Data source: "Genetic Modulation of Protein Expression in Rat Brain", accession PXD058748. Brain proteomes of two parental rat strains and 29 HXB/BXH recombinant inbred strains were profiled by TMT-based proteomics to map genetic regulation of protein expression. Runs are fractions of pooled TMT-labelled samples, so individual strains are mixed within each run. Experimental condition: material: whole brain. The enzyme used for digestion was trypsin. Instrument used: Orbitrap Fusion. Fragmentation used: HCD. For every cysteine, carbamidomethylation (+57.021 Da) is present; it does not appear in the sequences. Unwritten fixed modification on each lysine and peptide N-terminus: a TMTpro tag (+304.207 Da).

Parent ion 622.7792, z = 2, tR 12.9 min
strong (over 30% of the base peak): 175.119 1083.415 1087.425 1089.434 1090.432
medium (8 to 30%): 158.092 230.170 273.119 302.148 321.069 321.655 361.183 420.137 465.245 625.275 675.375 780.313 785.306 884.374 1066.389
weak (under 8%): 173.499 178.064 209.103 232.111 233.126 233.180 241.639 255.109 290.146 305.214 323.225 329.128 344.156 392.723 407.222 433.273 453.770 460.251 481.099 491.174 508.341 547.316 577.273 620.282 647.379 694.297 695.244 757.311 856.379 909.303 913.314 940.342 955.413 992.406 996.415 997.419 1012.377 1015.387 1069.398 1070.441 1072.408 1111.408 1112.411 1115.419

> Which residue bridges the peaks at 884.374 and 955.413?
Delta = 71.039; match: alanine (A) (residue mass 71.037).

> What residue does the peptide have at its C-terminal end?
R, arginine.

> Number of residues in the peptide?
It contains 7 residues.

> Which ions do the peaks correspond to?
158.092 y1-NH3
175.119 y1
273.119 y2-NH3
290.146 y2
305.214 tag ion
344.156 y3-NH3
361.183 y3
420.137 internal CCV
460.251 y4
465.245 b1
491.174 internal CCVA
620.282 y5
625.275 b2
757.311 a3
780.313 y6
785.306 b3
856.379 a4
884.374 b4
955.413 b5
1070.441 b6

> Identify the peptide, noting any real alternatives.
1. CCCVADR [confident, 99%]

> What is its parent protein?
Succinate dehydrogenase [ubiquinone] flavoprotein subunit, mitochondrial (Sdha, Q920L2), residues 181 to 187.

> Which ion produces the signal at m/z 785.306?
The annotation at m/z 785.306 is b3, which stands for the first 3 residues (CCC), charge 1+.

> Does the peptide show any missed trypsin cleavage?
Missed sites: 0.